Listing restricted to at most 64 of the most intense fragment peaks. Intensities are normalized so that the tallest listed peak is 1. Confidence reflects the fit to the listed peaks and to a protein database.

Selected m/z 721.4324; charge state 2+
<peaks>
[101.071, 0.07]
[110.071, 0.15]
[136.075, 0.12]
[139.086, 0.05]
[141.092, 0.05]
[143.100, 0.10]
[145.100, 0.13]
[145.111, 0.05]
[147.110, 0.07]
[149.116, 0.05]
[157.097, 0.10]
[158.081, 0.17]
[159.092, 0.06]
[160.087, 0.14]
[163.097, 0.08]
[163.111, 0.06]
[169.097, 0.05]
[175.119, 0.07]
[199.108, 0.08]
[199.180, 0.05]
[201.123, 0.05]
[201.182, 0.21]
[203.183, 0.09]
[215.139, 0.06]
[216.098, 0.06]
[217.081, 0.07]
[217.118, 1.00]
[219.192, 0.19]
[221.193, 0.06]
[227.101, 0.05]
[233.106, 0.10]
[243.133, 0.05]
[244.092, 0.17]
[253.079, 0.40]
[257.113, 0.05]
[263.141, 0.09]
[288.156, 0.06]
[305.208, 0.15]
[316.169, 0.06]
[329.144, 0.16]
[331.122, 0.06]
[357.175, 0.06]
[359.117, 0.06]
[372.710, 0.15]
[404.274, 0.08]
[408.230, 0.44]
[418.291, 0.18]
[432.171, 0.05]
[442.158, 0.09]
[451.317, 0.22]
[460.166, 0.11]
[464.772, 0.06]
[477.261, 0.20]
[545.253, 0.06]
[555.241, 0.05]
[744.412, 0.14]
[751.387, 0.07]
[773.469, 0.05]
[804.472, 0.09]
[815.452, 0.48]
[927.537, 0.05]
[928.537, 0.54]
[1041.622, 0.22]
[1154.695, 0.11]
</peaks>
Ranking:
  (itraq8)-GDGPIALILAPT, high
Molecular formula: C59[13C]7H112N15[15N]O19; Calculated monoisotopic mass: 1440.8495 Da; Precursor mass error: +0.5 ppm; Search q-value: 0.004; Precursor neutral mass: 1440.850 Da; Termini: one end was not made by the enzyme; Stretches of unproven order: G1-D2, G3-I5, P11-T12
Peak annotations:
<peaks>
[101.071, 0.07] unknown
[110.071, 0.15] unknown
[136.075, 0.12] unknown
[139.086, 0.05] unknown
[141.092, 0.05] unknown
[143.100, 0.10] unknown
[145.100, 0.13] unknown
[145.111, 0.05] unknown
[147.110, 0.07] unknown
[149.116, 0.05] unknown
[157.097, 0.10] unknown
[158.081, 0.17] unknown
[159.092, 0.06] unknown
[160.087, 0.14] unknown
[163.097, 0.08] unknown
[163.111, 0.06] unknown
[169.097, 0.05] unknown
[175.119, 0.07] unknown
[199.108, 0.08] y2-H2O
[199.180, 0.05] unknown
[201.123, 0.05] unknown
[201.182, 0.21] unknown
[203.183, 0.09] unknown
[215.139, 0.06] unknown
[216.098, 0.06] unknown
[217.081, 0.07] unknown
[217.118, 1.00] y2
[219.192, 0.19] unknown
[221.193, 0.06] unknown
[227.101, 0.05] unknown
[233.106, 0.10] unknown
[243.133, 0.05] unknown
[244.092, 0.17] unknown
[253.079, 0.40] unknown
[257.113, 0.05] unknown
[263.141, 0.09] unknown
[288.156, 0.06] y3
[305.208, 0.15] unknown
[316.169, 0.06] unknown
[329.144, 0.16] unknown
[331.122, 0.06] unknown
[357.175, 0.06] unknown
[359.117, 0.06] unknown
[372.710, 0.15] unknown
[404.274, 0.08] unknown
[408.230, 0.44] unknown
[418.291, 0.18] unknown
[432.171, 0.05] unknown
[442.158, 0.09] unknown
[451.317, 0.22] unknown
[460.166, 0.11] unknown
[464.772, 0.06] unknown
[477.261, 0.20] b2
[545.253, 0.06] unknown
[555.241, 0.05] unknown
[744.412, 0.14] b5
[751.387, 0.07] unknown
[773.469, 0.05] unknown
[804.472, 0.09] unknown
[815.452, 0.48] b6
[927.537, 0.05] unknown
[928.537, 0.54] b7
[1041.622, 0.22] b8
[1154.695, 0.11] b9
</peaks>

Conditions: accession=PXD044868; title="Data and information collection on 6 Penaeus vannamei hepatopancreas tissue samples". The sample analysed here came from Penaeus vannamei. Conditions of this sample: material: hepatopancreas; treatment: white spot syndrome virus infection; time: 12 h post infection. For digestion, trypsin was used. The mass spectrometer used for acquisition was Q Exactive HF.